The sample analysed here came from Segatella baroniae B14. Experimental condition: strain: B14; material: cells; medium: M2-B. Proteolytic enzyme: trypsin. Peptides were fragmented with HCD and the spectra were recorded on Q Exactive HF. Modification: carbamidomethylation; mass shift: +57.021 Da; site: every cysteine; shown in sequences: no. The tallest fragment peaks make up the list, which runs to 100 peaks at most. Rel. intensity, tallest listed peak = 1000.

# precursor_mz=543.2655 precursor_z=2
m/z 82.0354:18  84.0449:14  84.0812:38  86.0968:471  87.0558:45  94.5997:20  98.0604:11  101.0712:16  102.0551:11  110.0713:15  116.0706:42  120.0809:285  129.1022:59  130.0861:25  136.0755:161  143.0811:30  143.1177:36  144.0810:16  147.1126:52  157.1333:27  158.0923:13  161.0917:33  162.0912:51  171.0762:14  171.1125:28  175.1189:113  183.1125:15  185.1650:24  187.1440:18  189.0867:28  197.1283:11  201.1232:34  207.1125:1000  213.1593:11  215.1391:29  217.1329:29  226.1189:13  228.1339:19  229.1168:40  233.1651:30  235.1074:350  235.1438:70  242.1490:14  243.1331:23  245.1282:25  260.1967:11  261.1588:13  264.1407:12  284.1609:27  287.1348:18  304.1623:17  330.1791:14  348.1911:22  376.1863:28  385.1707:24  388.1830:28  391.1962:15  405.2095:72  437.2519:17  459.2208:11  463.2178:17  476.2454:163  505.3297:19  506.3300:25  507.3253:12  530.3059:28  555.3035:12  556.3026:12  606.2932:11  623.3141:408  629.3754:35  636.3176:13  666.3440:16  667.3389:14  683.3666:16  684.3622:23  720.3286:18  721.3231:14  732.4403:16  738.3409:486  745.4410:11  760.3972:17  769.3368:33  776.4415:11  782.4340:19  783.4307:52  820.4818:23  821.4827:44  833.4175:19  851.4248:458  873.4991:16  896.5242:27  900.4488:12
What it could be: {"SFLDFATER": "99%"}
PTMs: none; Precursor mass error: -2.3 ppm; Explained intensity: 71%; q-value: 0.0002; Species: Segatella baroniae
Fragment assignments: imm. E-H2O at 84.04, imm. L/I at 86.10, imm. E at 102.06, imm. F at 120.08, y1-NH3 at 158.09, y1 at 175.12, LD-CO internal at 201.12, a2 at 207.11, LD internal at 229.12, FL-CO internal at 233.17, b2 at 235.11, FL internal at 261.16, y2-NH3 at 287.13, y2 at 304.16, b3-H2O at 330.18, b3 at 348.19, FLD internal at 376.19, y3-NH3 at 388.18, y3 at 405.21, y4-NH3 at 459.22, b4 at 463.22, y4 at 476.25, y5-NH3 at 606.29, y5 at 623.31, y6-H2O at 720.33, y6 at 738.34, y7-H2O at 833.42, y7 at 851.42